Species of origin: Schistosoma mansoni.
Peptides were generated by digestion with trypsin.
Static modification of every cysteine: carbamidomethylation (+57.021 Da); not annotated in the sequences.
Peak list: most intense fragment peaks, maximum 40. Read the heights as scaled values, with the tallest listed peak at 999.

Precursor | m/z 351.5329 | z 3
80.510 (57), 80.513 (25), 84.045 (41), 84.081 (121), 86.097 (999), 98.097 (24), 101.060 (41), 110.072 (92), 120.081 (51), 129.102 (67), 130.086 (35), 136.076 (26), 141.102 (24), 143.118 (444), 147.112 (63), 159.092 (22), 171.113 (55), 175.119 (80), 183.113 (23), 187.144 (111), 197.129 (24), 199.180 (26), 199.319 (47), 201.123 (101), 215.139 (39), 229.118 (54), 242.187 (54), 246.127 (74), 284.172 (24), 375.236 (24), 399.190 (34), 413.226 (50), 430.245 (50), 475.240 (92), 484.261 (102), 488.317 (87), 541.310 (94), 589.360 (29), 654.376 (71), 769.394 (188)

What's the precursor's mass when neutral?
1051.577 Da, where the mass equals 3 times (m/z − 1.00728).

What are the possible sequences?
#1 LGIDGLAHTR - 0.99

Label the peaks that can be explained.
L/I immonium 86.097
H immonium 110.072
a2+ 143.118
b2+ 171.113
y1+ 175.119
int(ID-CO) 201.123
int(ID) 229.118
y3+ 413.226
y4+ 484.261
y7+ 769.394

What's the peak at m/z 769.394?
Ion: y7+. m/z: 769.394. Corresponds to the last 7 residues (DGLAHTR), charge 1+.

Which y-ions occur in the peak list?
y1, y3, y4 and y7.

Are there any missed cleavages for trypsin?
Count: 0.

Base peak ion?
The peak at m/z 86.097 is assigned to L/I immonium, which represents the immonium ion of leucine or isoleucine.